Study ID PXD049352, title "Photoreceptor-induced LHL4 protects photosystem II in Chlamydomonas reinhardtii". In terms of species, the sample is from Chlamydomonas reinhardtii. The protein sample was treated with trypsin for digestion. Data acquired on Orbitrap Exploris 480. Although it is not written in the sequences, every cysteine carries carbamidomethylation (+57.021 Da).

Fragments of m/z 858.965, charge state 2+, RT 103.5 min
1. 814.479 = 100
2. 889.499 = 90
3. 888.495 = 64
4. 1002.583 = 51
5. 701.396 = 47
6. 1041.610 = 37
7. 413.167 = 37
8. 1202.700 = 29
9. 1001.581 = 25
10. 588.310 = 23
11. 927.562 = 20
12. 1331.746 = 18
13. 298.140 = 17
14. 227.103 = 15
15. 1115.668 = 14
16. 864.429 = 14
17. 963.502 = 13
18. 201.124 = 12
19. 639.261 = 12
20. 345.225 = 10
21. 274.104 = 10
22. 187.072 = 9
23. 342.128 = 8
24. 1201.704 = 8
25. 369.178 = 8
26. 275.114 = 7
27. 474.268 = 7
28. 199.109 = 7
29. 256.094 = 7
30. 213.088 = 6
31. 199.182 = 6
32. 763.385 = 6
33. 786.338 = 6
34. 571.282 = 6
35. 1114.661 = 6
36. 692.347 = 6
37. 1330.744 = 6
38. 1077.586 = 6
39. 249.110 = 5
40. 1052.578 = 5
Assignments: y8 at 888.495, y9 +L at 1001.581, y10 +I at 1114.661, y11 +S at 1201.704, y12 +E at 1330.744, b2 +GE at 187.072, b3 +S at 274.104, b3-H2O at 256.094, b4-H2O at 369.178
Proposed peptides: {"GESLESILPEAFAVVR": "90%"}
Modifications: none
Theoretical neutral mass: 1715.9094 Da
Intensity explained: 18%
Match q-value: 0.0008
Observed mass: 1715.915 Da